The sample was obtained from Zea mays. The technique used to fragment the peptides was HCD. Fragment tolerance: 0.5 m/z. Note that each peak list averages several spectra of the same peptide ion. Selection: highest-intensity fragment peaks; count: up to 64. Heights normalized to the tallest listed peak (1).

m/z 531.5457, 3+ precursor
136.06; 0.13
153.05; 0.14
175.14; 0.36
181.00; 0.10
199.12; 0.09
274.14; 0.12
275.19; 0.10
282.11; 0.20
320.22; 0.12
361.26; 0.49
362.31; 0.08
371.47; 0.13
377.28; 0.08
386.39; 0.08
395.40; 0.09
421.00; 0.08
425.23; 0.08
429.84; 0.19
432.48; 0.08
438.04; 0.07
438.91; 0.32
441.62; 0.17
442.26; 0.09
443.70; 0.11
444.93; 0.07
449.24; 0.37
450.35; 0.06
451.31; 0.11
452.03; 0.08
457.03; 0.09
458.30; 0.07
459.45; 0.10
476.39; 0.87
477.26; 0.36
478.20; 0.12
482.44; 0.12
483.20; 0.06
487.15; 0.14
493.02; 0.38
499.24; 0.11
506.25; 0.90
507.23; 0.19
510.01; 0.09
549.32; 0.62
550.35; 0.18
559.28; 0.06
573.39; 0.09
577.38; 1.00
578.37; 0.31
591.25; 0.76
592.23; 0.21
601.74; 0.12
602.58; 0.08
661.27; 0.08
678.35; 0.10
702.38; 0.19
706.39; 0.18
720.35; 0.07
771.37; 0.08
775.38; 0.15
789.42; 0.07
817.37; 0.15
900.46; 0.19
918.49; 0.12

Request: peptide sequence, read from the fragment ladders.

Precursor m/z 531.5457, charge 3+, neutral mass 1591.615 Da.

y series, C-terminal residue first, counted from water plus a proton (19.018):
y1 175.14: +156.12 = R
y2 274.14: +99.00 = V
y3 361.26: +87.12 = S
y4 476.39: +115.13 = D
y5 591.25: +114.86 = D
y6 720.35: +129.10 = E
MH+ minus the last y ion: 872.27 = a stretch of undetermined residues

Series: b; read from: N-terminus; start: a proton (1.007):
b2 320.22: +319.21 = a gap that may be R + Y (this step gives no order)
b3 449.24: +129.02 = E
b4 506.25: +57.01 = G
b5 577.38: +71.13 = A
b6 706.39: +129.01 = E

From b 706.39, y 720.35 and the neutral mass: 166.89 = a stretch of undetermined residues

Partial sequence: <319.21>EGAE<166.89>EDDSVR.

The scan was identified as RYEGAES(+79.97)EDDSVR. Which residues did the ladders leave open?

319.21: RY, 319.164 by calculation
166.89: S(+79.97), 166.998 by calculation
Calculated mass 1591.615 Da; observed 1591.615 Da.

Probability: 99%
Fragment annotation:
| m/z | ion |
|---|---|
| 175.14 | y1+ |
| 274.14 | y2+ |
| 361.26 | y3+ |
| 476.39 | y4+ |
| 591.25 | y5+ |
| 720.35 | y6+ |
| 320.22 | b2+ |
| 449.24 | b3+ |
| 506.25 | b4+ |
| 577.38 | b5+ |
| 706.39 | b6+ |
| 458.30 | y4-H2O+ |
| 702.38 | y6-H2O+ |
| 789.42 | y7-H3PO4+ |
| 395.40 | y7-H3PO4++ |
| 775.38 | b7-H3PO4+ |
| 661.27 | b12-H3PO4++ |
| 549.32 | a5+ |
| 499.24 | precursor-H3PO4+++ |
| 136.06 | imm(Y) |
| 362.31 | y3+ iso1 |
| 450.35 | b3+ iso1 |
| 477.26 | y4+ iso1 |
| 507.23 | b4+ iso1 |
| 578.37 | b5+ iso1 |
| 592.23 | y5+ iso1 |